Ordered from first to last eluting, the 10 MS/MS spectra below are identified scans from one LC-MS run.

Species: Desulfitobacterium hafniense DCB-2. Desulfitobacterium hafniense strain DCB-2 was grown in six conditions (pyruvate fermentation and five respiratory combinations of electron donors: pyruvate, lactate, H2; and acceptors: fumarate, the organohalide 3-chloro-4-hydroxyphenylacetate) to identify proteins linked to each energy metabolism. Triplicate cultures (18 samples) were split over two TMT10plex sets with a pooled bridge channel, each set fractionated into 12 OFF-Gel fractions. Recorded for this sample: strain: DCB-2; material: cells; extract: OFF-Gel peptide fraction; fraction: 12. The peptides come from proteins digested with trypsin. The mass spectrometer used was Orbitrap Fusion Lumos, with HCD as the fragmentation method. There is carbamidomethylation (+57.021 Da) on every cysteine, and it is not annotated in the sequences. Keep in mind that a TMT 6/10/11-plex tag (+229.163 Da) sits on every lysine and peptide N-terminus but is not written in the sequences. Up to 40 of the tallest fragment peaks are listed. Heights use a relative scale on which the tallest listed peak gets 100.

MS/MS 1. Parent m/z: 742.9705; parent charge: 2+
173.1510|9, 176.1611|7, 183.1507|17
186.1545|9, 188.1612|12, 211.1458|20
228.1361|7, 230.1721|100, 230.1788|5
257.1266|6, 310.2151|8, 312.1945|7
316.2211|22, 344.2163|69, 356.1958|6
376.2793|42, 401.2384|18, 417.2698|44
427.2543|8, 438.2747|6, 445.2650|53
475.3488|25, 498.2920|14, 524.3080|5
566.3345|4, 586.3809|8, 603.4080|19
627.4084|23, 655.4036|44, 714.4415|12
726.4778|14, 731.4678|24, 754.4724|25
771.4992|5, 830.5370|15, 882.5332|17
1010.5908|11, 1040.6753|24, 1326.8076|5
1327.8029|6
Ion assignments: 183.15 [PL-CO internal], 211.15 [PL internal], 228.14 [VQ internal], 230.17 [tag ion], 257.13 [QQ internal], 310.22 [PLV internal], 312.19 [TPL internal], 316.22 [a1], 344.22 [b1], 356.20 [VQQ internal], 376.28 [y1], 417.27 [a2], 427.25 [b2-H2O], 438.27 [PLVQ internal], 445.27 [b2], 475.35 [y2], 524.31 [b3-H2O], 566.33 [PLVQQ internal], 586.38 [y3-NH3], 603.41 [y3], 627.41 [a4], 655.40 [b4], 714.44 [y4-NH3], 726.48 [a5], 731.47 [y4], 754.47 [b5], 830.54 [y5], 882.53 [b6], 1010.59 [b7], 1040.68 [y7]
Call: NTPLVQQVK (prob. 99%)
Elemental formula: C61[13C]8H119N15[15N]2O18

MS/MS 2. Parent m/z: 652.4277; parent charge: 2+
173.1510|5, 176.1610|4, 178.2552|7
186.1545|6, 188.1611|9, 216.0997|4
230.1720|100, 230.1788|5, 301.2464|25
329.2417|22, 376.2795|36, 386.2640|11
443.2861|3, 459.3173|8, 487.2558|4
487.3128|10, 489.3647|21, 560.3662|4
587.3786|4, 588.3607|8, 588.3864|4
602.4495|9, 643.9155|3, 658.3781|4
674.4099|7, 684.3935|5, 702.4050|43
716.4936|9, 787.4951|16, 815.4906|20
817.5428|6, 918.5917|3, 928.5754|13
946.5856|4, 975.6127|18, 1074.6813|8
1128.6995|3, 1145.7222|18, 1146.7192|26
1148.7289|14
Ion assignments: 216.10 [TN internal], 230.17 [tag ion], 301.25 [a1], 329.24 [b1], 376.28 [y1], 386.26 [b2], 459.32 [a3], 487.31 [b3], 489.36 [y2], 560.37 [a4], 588.36 [b4], 602.45 [y3], 643.92 [precursor-NH3^2], 674.41 [a5], 684.39 [b5-H2O], 702.41 [b5], 716.49 [y4], 787.50 [a6], 815.49 [b6], 817.54 [y5], 918.59 [y6], 928.58 [b7], 975.61 [y7]
Call: VGTTNIIK (prob. 99%)
Elemental formula: C53[13C]8H108N12[15N]2O16

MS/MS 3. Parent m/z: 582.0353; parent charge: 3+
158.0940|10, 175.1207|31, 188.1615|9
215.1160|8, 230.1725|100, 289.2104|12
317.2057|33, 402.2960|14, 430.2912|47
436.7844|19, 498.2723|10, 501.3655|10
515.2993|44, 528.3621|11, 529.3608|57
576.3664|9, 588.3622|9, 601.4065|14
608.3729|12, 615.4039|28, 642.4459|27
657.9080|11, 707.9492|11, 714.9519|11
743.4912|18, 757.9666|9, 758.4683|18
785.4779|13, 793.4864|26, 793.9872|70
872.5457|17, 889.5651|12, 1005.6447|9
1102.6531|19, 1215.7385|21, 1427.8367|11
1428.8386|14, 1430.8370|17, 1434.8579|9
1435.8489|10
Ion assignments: 158.09 [y1-NH3], 175.12 [y1], 215.12 [y2-NH3], 230.17 [tag ion], 289.21 [a1], 317.21 [b1], 402.30 [a2], 430.29 [b2], 436.78 [y6^2], 498.27 [y5-NH3], 501.37 [a3], 515.30 [y5], 529.36 [b3], 588.36 [TEK internal], 608.37 [y9^2], 615.40 [b7^2], 642.45 [b4], 657.91 [y10^2], 743.49 [b5], 872.55 [b6], 1102.65 [y8], 1215.74 [y9]
Call: SLVLTEKPSVGR (prob. 99%)
Elemental formula: C72[13C]8H140N18[15N]2O22

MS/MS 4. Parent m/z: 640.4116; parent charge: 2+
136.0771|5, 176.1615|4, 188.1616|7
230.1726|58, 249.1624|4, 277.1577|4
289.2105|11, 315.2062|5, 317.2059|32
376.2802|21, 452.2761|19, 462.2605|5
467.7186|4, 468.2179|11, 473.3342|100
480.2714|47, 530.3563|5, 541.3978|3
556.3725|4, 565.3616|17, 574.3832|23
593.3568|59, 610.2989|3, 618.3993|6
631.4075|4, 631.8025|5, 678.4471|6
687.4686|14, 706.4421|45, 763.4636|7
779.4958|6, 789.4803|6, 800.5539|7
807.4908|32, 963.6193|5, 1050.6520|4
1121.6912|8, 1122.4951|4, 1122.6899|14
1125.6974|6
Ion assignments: 136.08 [imm. Y], 230.17 [tag ion], 249.16 [YL-CO internal], 277.16 [YL internal], 289.21 [a1], 317.21 [b1], 376.28 [y1], 452.28 [a2], 462.26 [b2-H2O], 473.33 [y2], 480.27 [b2], 556.37 [y3-H2O], 565.36 [a3], 574.38 [y3], 593.36 [b3], 631.41 [precursor-H2O^2], 678.45 [a4], 687.47 [y4], 706.44 [b4], 779.50 [a5], 789.48 [b5-H2O], 800.55 [y5], 807.49 [b5], 963.62 [y6]
Call: SYLLTPK (prob. 99%)
Elemental formula: C55[13C]8H104N10[15N]2O15

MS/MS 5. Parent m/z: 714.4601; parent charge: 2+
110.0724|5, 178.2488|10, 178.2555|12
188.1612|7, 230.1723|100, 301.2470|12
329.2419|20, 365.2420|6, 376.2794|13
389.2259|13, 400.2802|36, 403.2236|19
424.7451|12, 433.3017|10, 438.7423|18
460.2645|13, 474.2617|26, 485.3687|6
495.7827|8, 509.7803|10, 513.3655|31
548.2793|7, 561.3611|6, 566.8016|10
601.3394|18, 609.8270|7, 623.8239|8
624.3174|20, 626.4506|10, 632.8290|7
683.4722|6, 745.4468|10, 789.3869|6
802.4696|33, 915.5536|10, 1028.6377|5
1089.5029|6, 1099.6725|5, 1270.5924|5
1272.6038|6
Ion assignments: 230.17 [tag ion], 301.25 [a1], 329.24 [b1], 376.28 [y1], 400.28 [b2], 433.30 [y2], 485.37 [a3], 513.37 [b3], 561.36 [y4], 626.45 [b4], 683.47 [b5], 745.45 [y6], 802.47 [y7], 915.55 [y8], 1028.64 [y9], 1099.67 [y10]
Call: VALIGPSGAGK (prob. 99%)
Elemental formula: C59[13C]8H116N14[15N]2O17

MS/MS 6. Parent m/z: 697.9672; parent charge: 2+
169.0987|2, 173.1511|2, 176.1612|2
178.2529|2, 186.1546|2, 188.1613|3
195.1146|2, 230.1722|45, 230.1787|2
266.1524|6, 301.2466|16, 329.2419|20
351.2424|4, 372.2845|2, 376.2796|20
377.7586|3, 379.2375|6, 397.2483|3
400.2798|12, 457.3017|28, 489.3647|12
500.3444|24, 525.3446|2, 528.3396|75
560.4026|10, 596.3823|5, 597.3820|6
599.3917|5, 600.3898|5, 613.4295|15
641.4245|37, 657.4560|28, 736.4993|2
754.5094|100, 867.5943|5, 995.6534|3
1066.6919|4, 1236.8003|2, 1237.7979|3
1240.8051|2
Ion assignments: 169.10 [PA internal], 195.11 [PP internal], 230.17 [tag ion], 266.15 [PPA internal], 301.25 [a1], 329.24 [b1], 372.28 [a2], 376.28 [y1], 377.76 [y5^2], 379.24 [AIPP internal], 400.28 [b2], 457.30 [b3], 489.36 [y2], 500.34 [a4], 528.34 [b4], 560.40 [y3], 613.43 [a5], 641.42 [b5], 657.46 [y4], 754.51 [y5], 867.59 [y6], 995.65 [y8], 1066.69 [y9]
Call: VAGAIPPALK (prob. 99%)
Elemental formula: C60[13C]8H117N13[15N]2O15

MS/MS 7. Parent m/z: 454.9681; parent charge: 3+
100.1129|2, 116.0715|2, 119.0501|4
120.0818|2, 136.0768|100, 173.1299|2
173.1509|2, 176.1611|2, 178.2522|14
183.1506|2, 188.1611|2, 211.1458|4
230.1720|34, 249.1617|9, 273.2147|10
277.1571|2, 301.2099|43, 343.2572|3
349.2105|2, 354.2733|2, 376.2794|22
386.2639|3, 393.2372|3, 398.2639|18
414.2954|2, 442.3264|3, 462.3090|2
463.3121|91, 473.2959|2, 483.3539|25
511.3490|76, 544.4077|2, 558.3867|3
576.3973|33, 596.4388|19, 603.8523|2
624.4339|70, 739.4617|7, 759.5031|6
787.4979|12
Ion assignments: 136.08 [imm. Y], 183.15 [PL-CO internal], 211.15 [PL internal], 230.17 [tag ion], 249.16 [LY-CO internal], 273.21 [a1], 277.16 [LY internal], 301.21 [b1], 376.28 [y1], 398.26 [b2], 463.31 [y2], 483.35 [a3], 511.35 [b3], 558.39 [y3-H2O], 576.40 [y3], 596.44 [a4], 624.43 [b4], 739.46 [y4], 759.50 [a5], 787.50 [b5]
Call: APLLYLSK (prob. 99%)
Elemental formula: C60[13C]8H113N11[15N]2O15

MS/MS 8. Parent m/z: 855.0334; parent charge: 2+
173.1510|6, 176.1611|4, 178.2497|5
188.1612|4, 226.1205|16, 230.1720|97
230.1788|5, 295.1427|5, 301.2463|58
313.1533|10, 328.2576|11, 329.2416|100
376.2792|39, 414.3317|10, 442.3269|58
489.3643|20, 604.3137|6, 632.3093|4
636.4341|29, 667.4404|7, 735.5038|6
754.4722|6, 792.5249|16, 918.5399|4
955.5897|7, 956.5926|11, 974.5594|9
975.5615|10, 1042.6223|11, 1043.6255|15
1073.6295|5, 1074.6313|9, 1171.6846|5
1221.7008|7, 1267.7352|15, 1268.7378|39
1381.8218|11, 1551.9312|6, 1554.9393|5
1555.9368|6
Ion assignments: 226.12 [PQ internal], 230.17 [tag ion], 295.14 [PQS-H2O internal], 301.25 [a1], 313.15 [PQS internal], 329.24 [b1], 376.28 [y1], 414.33 [a2], 442.33 [b2], 489.36 [y2], 632.31 [PQSYGV internal], 636.43 [y3], 667.44 [b4], 735.50 [y4], 754.47 [b5], 792.52 [y5], 955.59 [y6], 974.56 [b7], 975.56 [b7 isotope], 1042.62 [y7], 1073.63 [b8], 1267.74 [y9]
Call: VLPQSYGVFIK (prob. 99%)
Elemental formula: C77[13C]8H135N15[15N]2O19

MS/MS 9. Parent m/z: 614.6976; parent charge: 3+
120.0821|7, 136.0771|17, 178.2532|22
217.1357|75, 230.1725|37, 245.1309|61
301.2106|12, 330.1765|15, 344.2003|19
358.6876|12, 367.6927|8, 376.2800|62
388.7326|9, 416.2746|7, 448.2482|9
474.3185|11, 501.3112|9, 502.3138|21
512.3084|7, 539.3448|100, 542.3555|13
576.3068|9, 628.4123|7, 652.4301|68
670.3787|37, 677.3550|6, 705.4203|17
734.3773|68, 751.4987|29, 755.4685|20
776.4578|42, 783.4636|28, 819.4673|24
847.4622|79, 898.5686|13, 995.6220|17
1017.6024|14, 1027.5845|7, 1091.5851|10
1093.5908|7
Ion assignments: 120.08 [imm. F], 136.08 [imm. Y], 217.14 [PF-CO internal], 230.17 [tag ion], 245.13 [PF internal], 301.21 [b1], 344.20 [PFV internal], 376.28 [y1], 448.25 [b2], 512.31 [b3-CH4SO], 539.34 [y2], 576.31 [b3], 652.43 [y3], 670.38 [b5-CH4SO], 677.36 [b4], 734.38 [b5], 751.50 [y4], 783.46 [b6-CH4SO], 819.47 [a6], 847.46 [b6], 898.57 [y5], 995.62 [y6], 1027.58 [b8-CH4SO], 1091.59 [b8]
Call: AM[Oxidation]QTGLPFVLYK (prob. 99%)
Elemental formula: C81[13C]8H142N16[15N]2O21S

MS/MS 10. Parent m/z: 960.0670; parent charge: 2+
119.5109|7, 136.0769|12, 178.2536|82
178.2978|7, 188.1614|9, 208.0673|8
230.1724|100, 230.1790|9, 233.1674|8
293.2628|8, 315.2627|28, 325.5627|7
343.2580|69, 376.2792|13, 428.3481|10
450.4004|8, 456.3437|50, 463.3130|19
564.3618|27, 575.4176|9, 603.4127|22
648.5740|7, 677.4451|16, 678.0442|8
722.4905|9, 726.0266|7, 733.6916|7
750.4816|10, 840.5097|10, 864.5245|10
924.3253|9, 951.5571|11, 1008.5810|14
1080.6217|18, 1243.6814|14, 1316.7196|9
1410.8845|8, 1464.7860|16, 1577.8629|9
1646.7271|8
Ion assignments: 136.08 [imm. Y], 230.17 [tag ion], 315.26 [a1], 343.26 [b1], 376.28 [y1], 428.35 [a2], 456.34 [b2], 463.31 [y2], 564.36 [y3], 575.42 [a3], 603.41 [b3], 677.45 [y4], 722.49 [a4], 750.48 [b4], 840.51 [y5], 864.52 [b5], 951.56 [b6], 1008.58 [b7], 1316.72 [y10]
Call: LLFFNSGAYLTSK (prob. 99%)
Elemental formula: C86[13C]8H145N17[15N]2O23